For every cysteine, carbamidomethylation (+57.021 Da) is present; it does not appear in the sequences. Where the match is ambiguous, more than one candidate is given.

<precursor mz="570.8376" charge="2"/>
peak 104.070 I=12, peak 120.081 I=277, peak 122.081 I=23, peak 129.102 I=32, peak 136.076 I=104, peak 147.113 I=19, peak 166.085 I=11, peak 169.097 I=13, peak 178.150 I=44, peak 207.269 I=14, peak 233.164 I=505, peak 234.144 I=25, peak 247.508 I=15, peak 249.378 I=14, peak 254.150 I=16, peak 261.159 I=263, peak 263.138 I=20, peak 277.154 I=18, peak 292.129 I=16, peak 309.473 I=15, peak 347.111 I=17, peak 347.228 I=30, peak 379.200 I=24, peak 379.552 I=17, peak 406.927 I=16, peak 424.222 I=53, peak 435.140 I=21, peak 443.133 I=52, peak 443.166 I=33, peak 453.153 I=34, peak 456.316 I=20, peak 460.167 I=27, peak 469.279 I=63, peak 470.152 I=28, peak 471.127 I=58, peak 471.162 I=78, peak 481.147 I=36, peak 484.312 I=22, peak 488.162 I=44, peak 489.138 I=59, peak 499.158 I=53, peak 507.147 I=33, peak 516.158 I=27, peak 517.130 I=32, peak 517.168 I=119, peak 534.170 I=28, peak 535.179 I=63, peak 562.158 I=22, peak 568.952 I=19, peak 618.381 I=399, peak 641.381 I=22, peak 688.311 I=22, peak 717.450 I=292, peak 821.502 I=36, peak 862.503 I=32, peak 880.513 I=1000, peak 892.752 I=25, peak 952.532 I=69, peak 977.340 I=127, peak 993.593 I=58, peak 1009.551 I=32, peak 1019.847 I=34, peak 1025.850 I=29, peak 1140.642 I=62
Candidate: FLYVGTLISK (firm, 99%)
Theoretical neutral mass: 1139.6590 Da
Intensity explained: 65%
Bonds covered: 7 of 9
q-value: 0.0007
Organism: Homo sapiens
Residues the ladder does not order: G5-L7
Fragment assignments: 120.081 -> imm(F), 129.102 -> y1-H2O, 136.076 -> imm(Y), 147.113 -> y1, 233.164 -> a2, 234.144 -> y2, 261.159 -> b2, 263.138 -> internal YV, 277.154 -> internal LY, 347.228 -> y3, 424.222 -> b3, 618.381 -> y6, 717.450 -> y7, 862.503 -> y8-H2O, 880.513 -> y8, 993.593 -> y9

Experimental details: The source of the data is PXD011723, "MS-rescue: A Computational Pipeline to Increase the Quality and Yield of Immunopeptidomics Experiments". Sample species: Homo sapiens. Recorded for this sample: strain: Jurkat; material: cells; health: T-cell acute lymphoblastic leukemia; treatment: lysis with Triton X-100; dose: 0.113% (w/v); detergent concentration: high relative to critical micelle concentration; extract: HLA class I immunoprecipitation (W6/32); fraction: pooled odd fractions. The spectra come from peptides that were not subjected to protease digestion. Spectra were acquired on Orbitrap Fusion Lumos.